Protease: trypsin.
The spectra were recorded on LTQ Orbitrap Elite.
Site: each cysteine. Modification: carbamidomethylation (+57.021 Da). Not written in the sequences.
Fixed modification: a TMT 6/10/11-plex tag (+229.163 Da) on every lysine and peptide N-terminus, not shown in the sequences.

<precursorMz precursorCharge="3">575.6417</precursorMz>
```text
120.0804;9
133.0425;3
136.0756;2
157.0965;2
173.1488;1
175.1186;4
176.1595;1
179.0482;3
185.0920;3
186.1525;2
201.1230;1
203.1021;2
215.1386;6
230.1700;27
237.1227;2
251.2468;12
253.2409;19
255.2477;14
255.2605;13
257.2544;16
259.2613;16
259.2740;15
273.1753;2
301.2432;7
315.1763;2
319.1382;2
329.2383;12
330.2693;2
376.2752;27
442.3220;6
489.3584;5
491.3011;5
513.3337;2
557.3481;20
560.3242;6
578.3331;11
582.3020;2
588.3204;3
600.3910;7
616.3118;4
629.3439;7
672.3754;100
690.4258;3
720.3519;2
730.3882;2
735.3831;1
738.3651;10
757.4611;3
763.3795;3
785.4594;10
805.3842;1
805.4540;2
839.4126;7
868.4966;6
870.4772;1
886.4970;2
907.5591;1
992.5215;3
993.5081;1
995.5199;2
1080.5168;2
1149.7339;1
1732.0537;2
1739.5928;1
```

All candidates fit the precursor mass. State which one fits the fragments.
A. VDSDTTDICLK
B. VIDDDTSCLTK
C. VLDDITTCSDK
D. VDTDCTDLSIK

C; VLDDITTCSDK. Counting the matched b and y ions gives 3 for A, 5 for B, 10 for C and 3 for D.

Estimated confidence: confident
Peak labels:
immonium C(cam)	133.0425
int TT-H2O	185.0920
int TT	203.1021
int IT	215.1386
cleaved tag	230.1700
a1	301.2432
b1	329.2383
y1	376.2752
b2	442.3220
y2	491.3011
b3	557.3481
y3-H2O	560.3242
y3	578.3331
b4	672.3754
y4-H2O	720.3519
y4	738.3651
a5	757.4611
b5	785.4594
y5	839.4126
b6-H2O	868.4966
Looks chimeric with: DDGVFVLR [z=2] - y1 175.1186, b4 616.3118, y6 690.4258, b5 763.3795, y7 805.4540